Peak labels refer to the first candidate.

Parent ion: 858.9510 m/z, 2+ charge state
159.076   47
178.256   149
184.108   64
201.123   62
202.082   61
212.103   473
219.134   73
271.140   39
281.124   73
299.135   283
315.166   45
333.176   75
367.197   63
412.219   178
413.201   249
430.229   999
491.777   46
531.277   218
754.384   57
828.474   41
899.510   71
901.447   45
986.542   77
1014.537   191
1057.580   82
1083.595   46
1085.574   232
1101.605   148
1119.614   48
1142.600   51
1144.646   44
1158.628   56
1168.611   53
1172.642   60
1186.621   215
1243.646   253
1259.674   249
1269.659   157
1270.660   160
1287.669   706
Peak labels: 219.134: y2; 333.176: y3; 430.229: y4; 531.277: y5; 1119.614: y10; 754.384: b7; 901.447: b8; 1014.537: b9; 1085.574: b10; 1186.621: b11; 1287.669: b12; 201.123: y2-H2O; 315.166: y3-H2O; 412.219: y4-H2O; 413.201: y4-NH3; 1101.605: y10-H2O; 1168.611: b11-H2O; 1269.659: b12-H2O; 159.076: a2; 986.542: a9; 1057.580: a10; 1158.628: a11; 1259.674: a12; 184.108: internal PN-CO; 202.082: internal SN; 212.103: internal PN; 281.124: internal PSN-H2O; 299.135: internal PSN; 1270.660: b12-H2O iso1
Sequences that fit:
* DAPSNLRFLATTPNSL (prob. 99%)
Modifications: none
Chemical formula: C75H121N21O25
Calculated monoisotopic mass: 1715.8842 Da
Error: +1.9 ppm
Bond coverage: 9 of 15
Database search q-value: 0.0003
Protein match: Fibronectin (FN1, P02751)
Location: 1995-2010
Taxon: Homo sapiens
Order not fixed by the main ion series: D1-L6, S15-L16

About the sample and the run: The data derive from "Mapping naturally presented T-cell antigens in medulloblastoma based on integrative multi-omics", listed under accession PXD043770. Sample species: Homo sapiens. Immunopeptidomics atlas of medulloblastoma: HLA class I and class II peptides were immunoprecipitated from tumors of patients and sequenced by LC-MS/MS to find tumor-associated antigens, compared against a benign immunopeptidome database and integrated with transcriptomic and epigenetic data. Each tumor gives HLA class I and, for some, class II eluates, often with repeated injections. Keep in mind that nobody digested this sample with a protease before measuring it. Instrument and fragmentation method: Orbitrap Fusion Lumos, HCD.